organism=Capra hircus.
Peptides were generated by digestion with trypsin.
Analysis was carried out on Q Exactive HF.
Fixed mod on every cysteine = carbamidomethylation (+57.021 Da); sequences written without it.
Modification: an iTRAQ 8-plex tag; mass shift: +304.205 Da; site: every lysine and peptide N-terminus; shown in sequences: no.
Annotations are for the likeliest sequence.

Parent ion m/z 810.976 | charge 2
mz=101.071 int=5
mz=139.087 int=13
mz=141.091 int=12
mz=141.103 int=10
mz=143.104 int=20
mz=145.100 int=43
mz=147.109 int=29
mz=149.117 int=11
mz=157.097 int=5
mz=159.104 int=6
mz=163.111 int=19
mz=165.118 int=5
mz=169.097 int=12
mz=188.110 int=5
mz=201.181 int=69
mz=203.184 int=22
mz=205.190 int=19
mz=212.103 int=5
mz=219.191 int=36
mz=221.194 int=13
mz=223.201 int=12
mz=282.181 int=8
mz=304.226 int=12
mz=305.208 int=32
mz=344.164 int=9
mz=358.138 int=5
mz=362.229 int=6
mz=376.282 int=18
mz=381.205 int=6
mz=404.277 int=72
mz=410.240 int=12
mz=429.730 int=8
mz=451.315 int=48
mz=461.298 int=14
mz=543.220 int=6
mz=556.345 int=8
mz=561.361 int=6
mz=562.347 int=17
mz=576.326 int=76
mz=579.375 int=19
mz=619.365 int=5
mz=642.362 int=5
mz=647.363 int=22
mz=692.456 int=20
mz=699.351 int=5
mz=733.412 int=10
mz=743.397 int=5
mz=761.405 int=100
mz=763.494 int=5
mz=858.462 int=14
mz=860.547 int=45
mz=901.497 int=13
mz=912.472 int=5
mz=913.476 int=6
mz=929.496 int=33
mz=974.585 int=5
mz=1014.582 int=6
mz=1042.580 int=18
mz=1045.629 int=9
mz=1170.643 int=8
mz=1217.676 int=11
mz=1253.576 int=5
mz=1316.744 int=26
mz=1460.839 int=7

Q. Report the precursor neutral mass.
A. 1619.937 Da, i.e. (m/z − 1.00728) × 2.

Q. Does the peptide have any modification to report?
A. No modifications to list.

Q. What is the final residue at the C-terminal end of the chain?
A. K = lysine.

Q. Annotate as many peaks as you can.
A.
mz,ion
451.315,y1 +K
579.375,y2 +Q
692.456,y3 +L
763.494,y4 +A
860.547,y5 +P
974.585,y6 +N
1045.629,y7 +A
1217.676,y9 +GD
404.277,b1 +V
461.298,b2 +G
576.326,b3 +D
647.363,b4 +A
761.405,b5 +N
858.462,b6 +P
929.496,b7 +A
1042.580,b8 +L
1170.643,b9 +Q
561.361,y2-18
562.347,y2-17
743.397,b5-18
912.472,b7-17
376.282,a1
619.365,a4
733.412,a5
901.497,a7
1014.582,a8
141.103,PA-28 internal
169.097,PA internal
212.103,NP internal
282.181,PAL internal
410.240,PALQ internal
101.071,immonium Q
305.208,tag ion

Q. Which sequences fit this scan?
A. VGDANPALQK
ID confidence: 99%

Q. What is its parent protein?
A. Carbonic anhydrase 2 (CA2, P00921, Bos taurus), residues 149 to 158 (other genes whose proteins hold it: 3).

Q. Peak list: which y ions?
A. y1, y2, y3, y4, y5, y6, y7 and y9.

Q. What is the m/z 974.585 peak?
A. The signal at m/z 974.585 is annotated y6: the last 6 residues (NPALQK), charge 1+.